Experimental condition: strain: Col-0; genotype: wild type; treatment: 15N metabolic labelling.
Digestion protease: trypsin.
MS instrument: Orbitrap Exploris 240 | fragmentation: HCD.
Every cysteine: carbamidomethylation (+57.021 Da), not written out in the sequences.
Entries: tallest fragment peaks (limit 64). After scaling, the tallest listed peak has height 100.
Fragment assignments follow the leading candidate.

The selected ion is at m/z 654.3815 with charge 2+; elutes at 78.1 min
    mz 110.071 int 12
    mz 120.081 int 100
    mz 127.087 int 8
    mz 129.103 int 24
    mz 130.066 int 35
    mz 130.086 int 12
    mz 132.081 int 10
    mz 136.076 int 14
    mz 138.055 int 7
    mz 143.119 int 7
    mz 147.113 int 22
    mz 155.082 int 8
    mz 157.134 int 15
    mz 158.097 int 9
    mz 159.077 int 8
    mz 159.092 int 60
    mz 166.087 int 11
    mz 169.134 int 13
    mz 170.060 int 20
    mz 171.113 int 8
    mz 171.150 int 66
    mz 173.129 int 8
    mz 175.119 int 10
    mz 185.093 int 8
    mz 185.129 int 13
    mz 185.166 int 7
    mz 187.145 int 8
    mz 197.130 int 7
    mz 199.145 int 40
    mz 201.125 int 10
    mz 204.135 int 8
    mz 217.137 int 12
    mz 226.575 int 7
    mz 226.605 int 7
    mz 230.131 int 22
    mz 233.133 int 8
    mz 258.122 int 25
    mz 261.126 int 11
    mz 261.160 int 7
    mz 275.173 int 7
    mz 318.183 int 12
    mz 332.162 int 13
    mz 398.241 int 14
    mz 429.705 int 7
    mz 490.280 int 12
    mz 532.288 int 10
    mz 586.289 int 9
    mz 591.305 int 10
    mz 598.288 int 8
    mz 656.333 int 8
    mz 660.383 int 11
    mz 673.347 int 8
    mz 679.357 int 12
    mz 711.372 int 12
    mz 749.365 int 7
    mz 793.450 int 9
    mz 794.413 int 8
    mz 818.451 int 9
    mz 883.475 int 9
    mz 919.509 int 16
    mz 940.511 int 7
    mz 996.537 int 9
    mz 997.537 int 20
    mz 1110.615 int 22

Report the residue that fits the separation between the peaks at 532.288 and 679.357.
Delta = 147.069; match: phenylalanine (F) (residue mass 147.068).

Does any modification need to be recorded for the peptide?
Nope.

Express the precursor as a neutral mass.
1306.748 Da, where the mass equals 2 times (m/z − 1.00728).

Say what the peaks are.
147.113 [y1]; 532.288 [y4]; 679.357 [y5]; 996.537 [y8]; 199.145 [b2]; 129.103 [y1-18]; 130.086 [y1-17]; 201.125 [y2-17]; 171.150 [a2]; 318.183 [internal LGF]; 120.081 [Imm-F]; 159.092 [Imm-W]

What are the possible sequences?
VVLGFLFWQAK (99%)